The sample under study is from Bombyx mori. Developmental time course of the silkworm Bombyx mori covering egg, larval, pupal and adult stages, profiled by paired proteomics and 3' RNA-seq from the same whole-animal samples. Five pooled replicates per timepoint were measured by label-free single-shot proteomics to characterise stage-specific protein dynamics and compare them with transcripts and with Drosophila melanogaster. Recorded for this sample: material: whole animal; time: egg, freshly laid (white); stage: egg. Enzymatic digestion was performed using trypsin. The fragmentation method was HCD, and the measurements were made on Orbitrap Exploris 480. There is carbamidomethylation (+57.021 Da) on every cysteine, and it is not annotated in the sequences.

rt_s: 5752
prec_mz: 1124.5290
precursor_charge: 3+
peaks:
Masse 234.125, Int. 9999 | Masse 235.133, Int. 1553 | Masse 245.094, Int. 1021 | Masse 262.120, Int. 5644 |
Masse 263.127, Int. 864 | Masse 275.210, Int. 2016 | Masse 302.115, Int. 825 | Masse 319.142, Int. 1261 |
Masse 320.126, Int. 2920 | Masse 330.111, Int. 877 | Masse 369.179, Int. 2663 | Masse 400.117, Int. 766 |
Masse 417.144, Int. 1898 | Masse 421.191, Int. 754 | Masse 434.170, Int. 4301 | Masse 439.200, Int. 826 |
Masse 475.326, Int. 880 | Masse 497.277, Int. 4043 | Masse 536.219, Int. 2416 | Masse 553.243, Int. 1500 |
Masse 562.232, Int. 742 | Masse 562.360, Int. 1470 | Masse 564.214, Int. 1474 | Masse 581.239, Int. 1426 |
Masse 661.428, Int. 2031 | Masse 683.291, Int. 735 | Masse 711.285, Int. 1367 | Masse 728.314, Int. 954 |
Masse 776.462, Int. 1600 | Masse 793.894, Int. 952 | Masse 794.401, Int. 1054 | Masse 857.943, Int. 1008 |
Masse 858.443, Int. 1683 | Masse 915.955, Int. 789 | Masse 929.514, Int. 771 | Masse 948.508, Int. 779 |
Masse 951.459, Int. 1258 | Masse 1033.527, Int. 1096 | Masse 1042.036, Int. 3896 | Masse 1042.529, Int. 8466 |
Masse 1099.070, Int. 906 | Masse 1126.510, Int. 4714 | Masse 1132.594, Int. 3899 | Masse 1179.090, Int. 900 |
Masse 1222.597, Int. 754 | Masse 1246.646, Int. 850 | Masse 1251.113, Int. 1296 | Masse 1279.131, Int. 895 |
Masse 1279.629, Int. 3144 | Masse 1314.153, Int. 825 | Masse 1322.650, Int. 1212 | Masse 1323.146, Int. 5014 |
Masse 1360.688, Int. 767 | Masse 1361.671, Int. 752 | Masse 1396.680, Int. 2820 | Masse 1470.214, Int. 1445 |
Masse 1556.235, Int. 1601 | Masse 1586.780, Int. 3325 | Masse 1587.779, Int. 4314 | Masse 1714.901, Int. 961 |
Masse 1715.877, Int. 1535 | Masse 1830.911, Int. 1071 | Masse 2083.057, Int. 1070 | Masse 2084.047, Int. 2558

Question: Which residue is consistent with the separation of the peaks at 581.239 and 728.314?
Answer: The two peaks differ by 147.075; this matches phenylalanine (F), residue mass 147.068.

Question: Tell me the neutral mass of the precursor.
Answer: Subtract 1.00728 from the m/z and multiply the result by 3: 3370.565 Da.

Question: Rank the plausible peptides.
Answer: NFGDFFSGGSCLPGVDKPENNPSGDDVSSLKK, very strong

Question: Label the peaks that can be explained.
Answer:
234.125 a2
245.094 b2-NH3
262.120 b2
275.210 y2
302.115 b3-NH3
319.142 b3
320.126 internal FGD
369.179 internal PGVD
417.144 b4-NH3
434.170 b4
439.200 internal FFSG
475.326 y4
497.277 internal PGVDK
553.243 a5
562.360 y5
564.214 b5-NH3
581.239 b5
661.428 y6
711.285 b6-NH3
728.314 b6
776.462 y7
793.894 y15++
794.401 y15++ M+1
857.943 y16++
858.443 y16++ M+1
948.508 y9
1033.527 y20-NH3++
1042.036 y20++
1042.529 y20++ M+1
1132.594 y11
1246.646 y12
1279.131 y25++
1314.153 y26-NH3++
1322.650 y26++
1360.688 y13
1586.780 y15
1587.779 y15 M+1
1714.901 y16
2083.057 y20
2084.047 y20 M+1